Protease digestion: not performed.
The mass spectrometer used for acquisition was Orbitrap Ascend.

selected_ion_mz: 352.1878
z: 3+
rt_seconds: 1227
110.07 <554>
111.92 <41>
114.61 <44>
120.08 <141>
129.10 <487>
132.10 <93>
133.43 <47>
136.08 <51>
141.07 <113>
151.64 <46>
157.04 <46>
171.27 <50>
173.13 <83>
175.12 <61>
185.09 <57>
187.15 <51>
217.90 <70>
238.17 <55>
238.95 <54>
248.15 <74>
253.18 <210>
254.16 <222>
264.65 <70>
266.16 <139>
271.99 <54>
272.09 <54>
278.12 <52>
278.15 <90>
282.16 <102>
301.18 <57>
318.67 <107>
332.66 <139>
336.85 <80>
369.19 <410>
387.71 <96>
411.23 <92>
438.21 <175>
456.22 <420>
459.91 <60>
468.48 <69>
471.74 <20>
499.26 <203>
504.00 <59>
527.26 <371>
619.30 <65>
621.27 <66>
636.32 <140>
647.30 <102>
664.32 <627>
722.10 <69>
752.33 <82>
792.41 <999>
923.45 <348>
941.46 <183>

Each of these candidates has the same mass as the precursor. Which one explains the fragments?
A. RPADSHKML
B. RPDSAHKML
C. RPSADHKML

B: RPDSAHKML. b and y ions with a match: 8 for A, 10 for B and 8 for C.

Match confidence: 99%
Fragment matches:
110.07	H immonium
132.10	y1
238.17	HK-CO internal
254.16	b2
264.65	y4^2
266.16	HK internal
332.66	b6^2
369.19	b3
387.71	b7-H2O^2
438.21	b4-H2O
456.22	b4
499.26	a5
527.26	b5
636.32	a6
647.30	b6-NH3
664.32	b6
792.41	b7
923.45	b8